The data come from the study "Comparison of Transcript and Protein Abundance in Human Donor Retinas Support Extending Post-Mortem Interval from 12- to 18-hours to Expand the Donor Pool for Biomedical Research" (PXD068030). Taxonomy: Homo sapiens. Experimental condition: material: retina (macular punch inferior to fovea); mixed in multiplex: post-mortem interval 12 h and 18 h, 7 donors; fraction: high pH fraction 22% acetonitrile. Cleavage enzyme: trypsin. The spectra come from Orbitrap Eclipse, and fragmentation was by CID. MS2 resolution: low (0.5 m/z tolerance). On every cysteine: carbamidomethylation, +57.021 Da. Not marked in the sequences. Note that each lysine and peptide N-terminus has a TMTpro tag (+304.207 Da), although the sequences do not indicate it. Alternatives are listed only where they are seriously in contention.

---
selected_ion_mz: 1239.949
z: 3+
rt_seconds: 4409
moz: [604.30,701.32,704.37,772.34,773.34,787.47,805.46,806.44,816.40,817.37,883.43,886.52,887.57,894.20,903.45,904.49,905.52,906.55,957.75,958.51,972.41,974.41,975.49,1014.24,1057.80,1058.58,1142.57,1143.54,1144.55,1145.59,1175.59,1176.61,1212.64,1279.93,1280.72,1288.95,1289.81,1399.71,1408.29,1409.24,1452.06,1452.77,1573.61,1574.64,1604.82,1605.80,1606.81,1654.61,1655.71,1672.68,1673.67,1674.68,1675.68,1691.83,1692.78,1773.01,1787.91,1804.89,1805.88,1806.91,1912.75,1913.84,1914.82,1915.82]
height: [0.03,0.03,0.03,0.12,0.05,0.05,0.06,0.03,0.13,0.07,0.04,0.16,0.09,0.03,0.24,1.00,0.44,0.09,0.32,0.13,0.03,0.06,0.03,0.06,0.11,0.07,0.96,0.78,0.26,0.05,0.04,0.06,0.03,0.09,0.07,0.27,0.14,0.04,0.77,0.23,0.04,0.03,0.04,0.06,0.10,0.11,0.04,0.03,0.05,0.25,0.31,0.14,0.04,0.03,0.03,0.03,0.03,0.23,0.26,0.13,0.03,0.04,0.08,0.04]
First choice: ALSQTVPSSGTN[+0.9840]GVSLPADCTGAVPAASPDTAAWR - 0.75
Precursor neutral mass: 3716.825 Da
Fragment ions: y5 (604.30), y6-H2O (701.32), b4 (704.37), b5-H2O (787.47), b5 (805.46), b5 13C (806.44), y7 (816.40), y7 13C (817.37), b6-H2O (886.52), b6-H2O 13C (887.57), y8 (903.45), b6 (904.49), b6 13C (905.52), y19 2+ (957.75), y9 (974.41), y9 13C (975.49), y20 2+ (1014.24), y21 2+ (1057.80), y11 (1142.57), y11 13C (1143.54), b9 (1175.59), b24 2+ (1288.95), b27 2+ (1408.29), y15-H2O (1452.77), b14 (1604.82), b14 13C (1605.80), b15 (1691.83), b15 13C (1692.78), b16-NH3 (1787.91), b16 (1804.89), b16 13C (1805.88), y19 (1913.84)